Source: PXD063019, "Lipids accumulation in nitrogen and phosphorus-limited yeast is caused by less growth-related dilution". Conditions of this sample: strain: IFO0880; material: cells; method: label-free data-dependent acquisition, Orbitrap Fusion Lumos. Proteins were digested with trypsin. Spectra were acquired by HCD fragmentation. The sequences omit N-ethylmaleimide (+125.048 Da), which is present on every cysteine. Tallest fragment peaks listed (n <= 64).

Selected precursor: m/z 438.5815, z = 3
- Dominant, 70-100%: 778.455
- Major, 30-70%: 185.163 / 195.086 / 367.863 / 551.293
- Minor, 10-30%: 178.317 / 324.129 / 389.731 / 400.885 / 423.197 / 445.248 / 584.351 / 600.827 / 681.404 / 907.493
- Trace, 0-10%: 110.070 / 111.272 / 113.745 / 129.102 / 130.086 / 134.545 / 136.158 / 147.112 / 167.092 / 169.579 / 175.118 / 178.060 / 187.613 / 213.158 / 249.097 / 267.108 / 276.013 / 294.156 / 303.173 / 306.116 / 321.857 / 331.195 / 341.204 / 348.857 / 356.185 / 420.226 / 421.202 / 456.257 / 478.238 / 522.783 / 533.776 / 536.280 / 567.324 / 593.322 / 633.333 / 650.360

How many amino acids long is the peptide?
12 amino acid residues.

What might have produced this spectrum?
* LVGHEPPPRPSK [secure]

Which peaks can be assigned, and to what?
{"y1+": 147.11, "y3+": 331.20, "y5+": 584.35, "y6+": 681.40, "y6++": 341.20, "y7+": 778.46, "y7++": 389.73, "y8+": 907.49, "y9++": 522.78, "y9+++": 348.86, "y10++": 551.29, "y10+++": 367.86, "y11++": 600.83, "y11+++": 400.89, "b2+": 213.16, "b5+": 536.28, "b6+": 633.33, "y1-H2O+": 129.10, "y1-NH3+": 130.09, "y5-NH3+": 567.32, "y8-H2O++": 445.25, "a2+": 185.16, "int. GH-CO": 167.09, "int. GH": 195.09, "int. HE-H2O": 249.10, "int. HE": 267.11, "int. VGH": 294.16, "int. GHE-H2O": 306.12, "int. GHE": 324.13, "int. VGHE": 423.20, "H immonium": 110.07}